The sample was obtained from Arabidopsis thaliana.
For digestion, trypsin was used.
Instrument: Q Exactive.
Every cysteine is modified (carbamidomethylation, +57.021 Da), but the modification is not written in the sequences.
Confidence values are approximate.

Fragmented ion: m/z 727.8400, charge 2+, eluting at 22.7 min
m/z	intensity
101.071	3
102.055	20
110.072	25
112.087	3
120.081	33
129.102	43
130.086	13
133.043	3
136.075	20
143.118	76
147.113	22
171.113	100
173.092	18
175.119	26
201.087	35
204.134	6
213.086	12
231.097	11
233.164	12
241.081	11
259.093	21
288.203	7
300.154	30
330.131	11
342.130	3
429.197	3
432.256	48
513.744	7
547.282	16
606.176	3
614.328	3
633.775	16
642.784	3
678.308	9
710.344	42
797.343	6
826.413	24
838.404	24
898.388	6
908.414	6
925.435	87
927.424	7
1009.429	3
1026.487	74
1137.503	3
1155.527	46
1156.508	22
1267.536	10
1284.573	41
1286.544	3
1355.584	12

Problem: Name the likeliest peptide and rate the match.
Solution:
* VAEETSQYDREK | 99%

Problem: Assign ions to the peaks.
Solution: 171.113 -> b2 | 925.435 -> y7 | 143.118 -> a2 | 1026.487 -> y8 | 432.256 -> y3 | 1155.527 -> y9 | 129.102 -> y1-18 | 710.344 -> y5 | 1284.573 -> y10 | 201.087 -> int AE | 300.154 -> b3 | 838.404 -> y6 | 147.113 -> y1 | 259.093 -> int EE | 136.075 -> Imm-Y | 102.055 -> Imm-E | 173.092 -> int AE-28 | 547.282 -> y4 | 633.775 -> y10-18(2+) | 130.086 -> y1-17 | 213.086 -> int ET-18 | 231.097 -> int ET | 330.131 -> int AEE | 241.081 -> int EE-18 | 1267.536 -> y10-17 | 678.308 -> y11(2+) | 513.744 -> y8(2+) | 101.071 -> Imm-Q | 429.197 -> b4 | 1137.503 -> y9-18 | 642.784 -> y10(2+) | 112.087 -> Imm-R-17

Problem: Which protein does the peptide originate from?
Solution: Sorting nexin 2A (SNX2A, Q8L5Z7), residues 573 to 584.

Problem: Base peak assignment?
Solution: What appears at m/z 171.113 is b2, namely the first 2 residues (VA), charge 1+.

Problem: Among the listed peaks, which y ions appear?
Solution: y1, y3, y4, y5, y6, y7, y8, y9, y10 and y11.